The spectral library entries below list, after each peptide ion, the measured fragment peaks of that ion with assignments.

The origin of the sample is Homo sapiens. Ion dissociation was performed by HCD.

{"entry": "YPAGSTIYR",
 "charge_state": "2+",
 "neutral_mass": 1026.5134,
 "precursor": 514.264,
 "peaks": [[864.457,25,"y8"],[855.498,3],[767.404,100,"y7"],[757.365,6],[749.386,4,"y7-H2O"],[730.423,13],[696.367,69,"y6"],[670.425,6],[639.345,7,"y5"],[597.332,3],[557.339,10],[552.311,6,"y4"],[505.752,3,"precursor-NH3++"],[482.309,3],[444.258,13],[432.733,76,"y8++"],[423.725,5,"y8-H2O++"],[369.224,5],[357.151,4],[338.183,3,"y2"],[321.155,4,"y2-NH3"],[261.123,19,"b2"],[233.128,21,"a2"],[226.118,4,"int. PAG"],[175.119,12,"y1"],[173.092,7],[172.072,5],[169.097,21,"int. PA"],[147.113,3],[147.044,4],[145.097,3],[141.102,25,"int. PA-CO"],[136.076,61,"imm(Y)"],[129.103,7],[120.081,5],[110.072,3],[86.097,13,"imm(L/I)"],[84.081,4],[74.061,3,"imm(T)"],[72.081,11]]}
How sure: almost certain

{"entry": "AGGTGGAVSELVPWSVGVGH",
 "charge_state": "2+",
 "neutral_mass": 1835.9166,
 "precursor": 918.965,
 "peaks": [[1625.834,3],[1468.733,2,"b16"],[1451.700,1],[1437.755,4],[1366.721,10,"y13 isotope"],[1365.707,8,"y13"],[1282.639,2,"b14"],[1266.647,27,"y12"],[1181.647,1],[1179.621,6,"y11"],[1050.569,12,"y10"],[999.509,34,"b12"],[981.500,23,"b12-H2O"],[971.514,3,"a12"],[937.489,21,"y9"],[910.455,7,"precursor-NH3++"],[909.952,4,"precursor-H2O++"],[900.439,11,"b11"],[882.434,8,"b11-H2O"],[864.417,1],[838.420,100,"y8"],[787.353,5,"b10"],[769.348,4,"b10-H2O"],[741.370,2,"y7"],[658.315,3,"b9"],[640.304,4,"b9-H2O"],[626.331,2,"int. PWSVGV"],[571.283,13,"b8"],[555.289,8,"y6"],[553.271,18,"b8-H2O"],[543.290,4,"a8"],[526.263,2],[472.214,9,"b7"],[468.255,5,"y5"],[454.204,13,"b7-H2O"],[403.283,1],[383.167,2,"b6-H2O"],[369.187,15,"y4"],[213.098,8,"y2"],[156.077,4,"y1"]]}
How sure: almost certain